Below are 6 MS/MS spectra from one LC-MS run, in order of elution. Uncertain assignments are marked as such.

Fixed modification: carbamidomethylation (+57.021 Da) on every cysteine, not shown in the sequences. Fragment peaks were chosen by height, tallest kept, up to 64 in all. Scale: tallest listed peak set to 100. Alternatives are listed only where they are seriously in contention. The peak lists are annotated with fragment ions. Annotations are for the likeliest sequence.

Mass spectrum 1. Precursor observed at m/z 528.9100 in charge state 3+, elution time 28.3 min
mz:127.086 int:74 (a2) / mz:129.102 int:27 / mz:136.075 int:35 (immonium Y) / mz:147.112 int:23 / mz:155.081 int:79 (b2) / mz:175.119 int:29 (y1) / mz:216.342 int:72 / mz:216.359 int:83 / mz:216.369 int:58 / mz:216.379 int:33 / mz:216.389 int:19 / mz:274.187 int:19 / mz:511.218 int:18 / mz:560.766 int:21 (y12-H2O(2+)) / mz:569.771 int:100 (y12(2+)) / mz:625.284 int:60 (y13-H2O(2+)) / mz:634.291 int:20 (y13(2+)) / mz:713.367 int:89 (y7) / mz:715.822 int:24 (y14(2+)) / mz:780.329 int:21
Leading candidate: GPYESGSGHSSGLGHR
Confidence: probable
Elemental formula: C65H97N23O24; Backbone bonds with an ion: 5 of 15

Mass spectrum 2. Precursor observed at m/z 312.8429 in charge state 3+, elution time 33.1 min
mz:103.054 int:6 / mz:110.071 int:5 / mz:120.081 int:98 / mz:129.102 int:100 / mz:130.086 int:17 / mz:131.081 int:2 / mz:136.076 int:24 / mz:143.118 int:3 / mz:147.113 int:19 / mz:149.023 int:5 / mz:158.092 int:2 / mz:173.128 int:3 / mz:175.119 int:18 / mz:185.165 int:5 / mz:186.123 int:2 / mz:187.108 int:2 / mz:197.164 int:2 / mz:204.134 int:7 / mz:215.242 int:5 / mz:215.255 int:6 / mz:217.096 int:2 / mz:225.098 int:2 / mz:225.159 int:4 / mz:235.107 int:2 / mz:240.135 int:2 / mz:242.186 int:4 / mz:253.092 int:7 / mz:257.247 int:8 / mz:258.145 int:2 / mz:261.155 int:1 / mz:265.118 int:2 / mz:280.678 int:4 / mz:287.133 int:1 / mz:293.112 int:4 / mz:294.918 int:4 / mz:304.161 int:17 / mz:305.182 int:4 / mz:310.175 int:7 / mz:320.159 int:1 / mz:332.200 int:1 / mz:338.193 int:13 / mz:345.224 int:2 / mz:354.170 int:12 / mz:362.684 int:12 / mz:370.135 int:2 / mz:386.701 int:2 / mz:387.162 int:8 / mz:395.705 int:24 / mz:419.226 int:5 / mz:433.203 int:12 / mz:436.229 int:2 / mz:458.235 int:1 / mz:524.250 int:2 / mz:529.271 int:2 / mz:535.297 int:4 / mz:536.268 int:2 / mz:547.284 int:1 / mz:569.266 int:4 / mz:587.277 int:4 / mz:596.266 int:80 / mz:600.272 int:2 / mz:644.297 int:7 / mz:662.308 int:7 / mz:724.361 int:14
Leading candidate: no confident match

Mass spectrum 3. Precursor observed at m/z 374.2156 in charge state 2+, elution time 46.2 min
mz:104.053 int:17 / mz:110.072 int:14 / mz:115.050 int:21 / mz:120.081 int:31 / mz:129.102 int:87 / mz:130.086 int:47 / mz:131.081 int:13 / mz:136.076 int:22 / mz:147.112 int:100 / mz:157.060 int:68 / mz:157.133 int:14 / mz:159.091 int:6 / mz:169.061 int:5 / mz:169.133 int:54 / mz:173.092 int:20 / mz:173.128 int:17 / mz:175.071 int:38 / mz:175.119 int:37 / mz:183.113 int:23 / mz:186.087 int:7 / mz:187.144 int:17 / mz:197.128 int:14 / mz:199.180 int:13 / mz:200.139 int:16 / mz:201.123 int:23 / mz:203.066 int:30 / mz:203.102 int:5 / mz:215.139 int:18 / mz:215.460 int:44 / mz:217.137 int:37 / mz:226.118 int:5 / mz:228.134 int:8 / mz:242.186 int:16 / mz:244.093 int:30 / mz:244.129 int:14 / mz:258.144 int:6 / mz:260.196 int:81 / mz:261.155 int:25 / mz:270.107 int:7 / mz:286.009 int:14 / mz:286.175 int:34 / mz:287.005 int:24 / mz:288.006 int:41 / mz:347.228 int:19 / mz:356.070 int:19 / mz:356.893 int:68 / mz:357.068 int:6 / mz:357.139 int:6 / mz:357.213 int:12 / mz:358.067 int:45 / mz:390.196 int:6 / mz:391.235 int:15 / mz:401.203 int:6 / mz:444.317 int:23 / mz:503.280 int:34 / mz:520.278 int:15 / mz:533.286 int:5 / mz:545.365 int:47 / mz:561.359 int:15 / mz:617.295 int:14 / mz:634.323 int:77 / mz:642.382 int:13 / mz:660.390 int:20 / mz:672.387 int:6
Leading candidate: no reliable match

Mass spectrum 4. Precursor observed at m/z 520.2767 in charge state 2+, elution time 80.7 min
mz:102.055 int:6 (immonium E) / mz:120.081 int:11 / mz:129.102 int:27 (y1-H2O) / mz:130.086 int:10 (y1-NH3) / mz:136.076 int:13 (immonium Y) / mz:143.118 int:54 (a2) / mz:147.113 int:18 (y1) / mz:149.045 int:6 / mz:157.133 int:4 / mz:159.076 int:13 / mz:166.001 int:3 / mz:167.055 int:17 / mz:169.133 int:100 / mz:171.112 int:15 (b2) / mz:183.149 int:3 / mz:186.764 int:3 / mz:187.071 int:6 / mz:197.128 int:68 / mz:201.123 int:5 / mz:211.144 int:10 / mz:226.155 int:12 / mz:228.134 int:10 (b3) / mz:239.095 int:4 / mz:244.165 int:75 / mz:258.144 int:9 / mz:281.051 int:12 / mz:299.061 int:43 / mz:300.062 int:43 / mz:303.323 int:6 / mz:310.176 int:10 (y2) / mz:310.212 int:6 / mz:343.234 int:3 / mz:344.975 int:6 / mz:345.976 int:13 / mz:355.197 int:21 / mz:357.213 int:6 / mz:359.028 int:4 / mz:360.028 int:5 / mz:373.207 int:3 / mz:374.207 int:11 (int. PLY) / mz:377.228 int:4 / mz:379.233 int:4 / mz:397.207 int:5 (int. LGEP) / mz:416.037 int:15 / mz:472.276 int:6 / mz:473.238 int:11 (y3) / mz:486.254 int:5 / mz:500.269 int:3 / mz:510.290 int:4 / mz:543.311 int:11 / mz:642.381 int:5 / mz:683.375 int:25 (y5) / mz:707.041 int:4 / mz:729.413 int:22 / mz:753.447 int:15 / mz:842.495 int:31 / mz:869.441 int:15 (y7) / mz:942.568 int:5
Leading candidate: GLGEPLYYK
Confidence: probable
Elemental formula: C50H74N10O14; Backbone bonds with an ion: 6 of 8

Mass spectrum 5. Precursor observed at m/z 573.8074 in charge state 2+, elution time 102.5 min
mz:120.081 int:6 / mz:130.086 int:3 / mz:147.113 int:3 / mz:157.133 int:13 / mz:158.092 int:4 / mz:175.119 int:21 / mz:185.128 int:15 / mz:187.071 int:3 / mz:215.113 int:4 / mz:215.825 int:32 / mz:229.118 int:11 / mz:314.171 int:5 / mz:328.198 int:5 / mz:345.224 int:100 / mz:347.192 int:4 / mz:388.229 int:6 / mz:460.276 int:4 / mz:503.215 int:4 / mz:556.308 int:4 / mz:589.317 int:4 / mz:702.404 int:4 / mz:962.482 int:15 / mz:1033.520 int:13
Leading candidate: no peptide assigned

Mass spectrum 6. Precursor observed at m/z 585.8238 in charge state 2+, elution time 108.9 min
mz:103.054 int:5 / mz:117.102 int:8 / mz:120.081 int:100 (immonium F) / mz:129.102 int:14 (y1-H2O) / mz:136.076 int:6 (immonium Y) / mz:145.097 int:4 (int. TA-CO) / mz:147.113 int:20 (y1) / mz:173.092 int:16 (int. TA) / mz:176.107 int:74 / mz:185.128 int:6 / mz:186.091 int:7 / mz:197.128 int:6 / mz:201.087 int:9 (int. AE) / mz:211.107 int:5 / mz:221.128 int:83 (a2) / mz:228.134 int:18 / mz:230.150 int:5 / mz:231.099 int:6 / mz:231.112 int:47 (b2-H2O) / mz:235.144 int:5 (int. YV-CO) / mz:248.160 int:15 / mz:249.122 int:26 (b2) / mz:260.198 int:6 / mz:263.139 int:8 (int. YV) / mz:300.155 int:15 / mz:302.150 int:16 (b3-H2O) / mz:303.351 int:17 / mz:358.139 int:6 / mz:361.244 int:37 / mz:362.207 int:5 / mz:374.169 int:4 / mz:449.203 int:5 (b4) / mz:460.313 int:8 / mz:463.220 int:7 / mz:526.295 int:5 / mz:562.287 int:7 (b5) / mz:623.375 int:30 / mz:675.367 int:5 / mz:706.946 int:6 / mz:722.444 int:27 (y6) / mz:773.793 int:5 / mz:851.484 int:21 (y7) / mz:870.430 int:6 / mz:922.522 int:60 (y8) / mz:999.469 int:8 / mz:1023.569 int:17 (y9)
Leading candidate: FTAEIYVLSK
Confidence: probable
Elemental formula: C56H87N11O16; Backbone bonds with an ion: 6 of 9

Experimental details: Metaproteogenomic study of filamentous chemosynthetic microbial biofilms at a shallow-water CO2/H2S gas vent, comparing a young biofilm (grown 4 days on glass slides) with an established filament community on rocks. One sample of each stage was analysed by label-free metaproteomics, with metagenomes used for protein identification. Recorded for this sample: organism: microbial mat metagenome (Epsilon- and Gammaproteobacteria); material: filamentous microbial biofilm; setting: shallow-water marine gas vent, about 3 m depth; extract: total protein, Laemmli buffer and urea, in-gel trypsin digest; method: label-free nanoLC-MS/MS, C18, Q Exactive HF, data-dependent acquisition. Proteolysis: trypsin.